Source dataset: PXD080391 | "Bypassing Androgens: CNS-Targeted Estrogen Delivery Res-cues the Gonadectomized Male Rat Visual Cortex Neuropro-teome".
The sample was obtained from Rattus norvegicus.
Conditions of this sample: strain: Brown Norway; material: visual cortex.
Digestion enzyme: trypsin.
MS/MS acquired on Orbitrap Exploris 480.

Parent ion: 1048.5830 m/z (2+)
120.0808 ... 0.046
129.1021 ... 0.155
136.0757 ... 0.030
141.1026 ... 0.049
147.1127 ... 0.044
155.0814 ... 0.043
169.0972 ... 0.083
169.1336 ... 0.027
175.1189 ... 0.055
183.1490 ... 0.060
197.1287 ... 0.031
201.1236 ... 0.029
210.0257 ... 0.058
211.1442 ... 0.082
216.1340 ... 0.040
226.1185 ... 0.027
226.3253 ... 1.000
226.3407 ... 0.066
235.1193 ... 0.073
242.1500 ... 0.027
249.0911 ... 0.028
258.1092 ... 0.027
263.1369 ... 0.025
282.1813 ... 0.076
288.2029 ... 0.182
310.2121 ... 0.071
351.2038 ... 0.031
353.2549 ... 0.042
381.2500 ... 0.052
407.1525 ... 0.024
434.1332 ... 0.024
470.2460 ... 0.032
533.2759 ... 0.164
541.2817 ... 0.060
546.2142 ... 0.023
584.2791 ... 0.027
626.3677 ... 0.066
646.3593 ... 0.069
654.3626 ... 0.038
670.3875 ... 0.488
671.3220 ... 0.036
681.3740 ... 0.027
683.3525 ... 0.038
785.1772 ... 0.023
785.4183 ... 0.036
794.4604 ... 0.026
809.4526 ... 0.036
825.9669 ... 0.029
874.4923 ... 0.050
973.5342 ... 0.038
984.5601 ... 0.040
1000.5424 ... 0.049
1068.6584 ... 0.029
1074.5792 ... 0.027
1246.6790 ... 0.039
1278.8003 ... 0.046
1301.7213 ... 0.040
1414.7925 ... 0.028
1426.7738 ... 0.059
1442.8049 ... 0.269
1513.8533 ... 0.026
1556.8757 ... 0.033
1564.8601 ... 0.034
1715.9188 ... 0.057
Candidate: APLVC(cam)LPVFVSKDPGLDLR (0.99)
Mods: carbamidomethylation on C5
Monoisotopic mass: 2095.1500 Da
Mass error: +0.7 ppm
Share of listed intensity explained: 39%
Bond coverage: 11 of 18
Measured neutral mass: 2095.151 Da
Fragment matches: 120.0808 = immonium F | 141.1026 = a2 | 169.0972 = b2 | 175.1189 = y1 | 282.1813 = b3 | 288.2029 = y2 | 310.2121 = internal-PLV | 353.2549 = a4 | 381.2500 = b4 | 470.2460 = internal-PLVC(cam) | 541.2817 = b5 | 626.3677 = a6 | 654.3626 = b6 | 670.3875 = y6 | 785.4183 = y7 | 1000.5424 = y9 | 1246.6790 = y11 | 1426.7738 = b13 | 1442.8049 = y13 | 1715.9188 = y15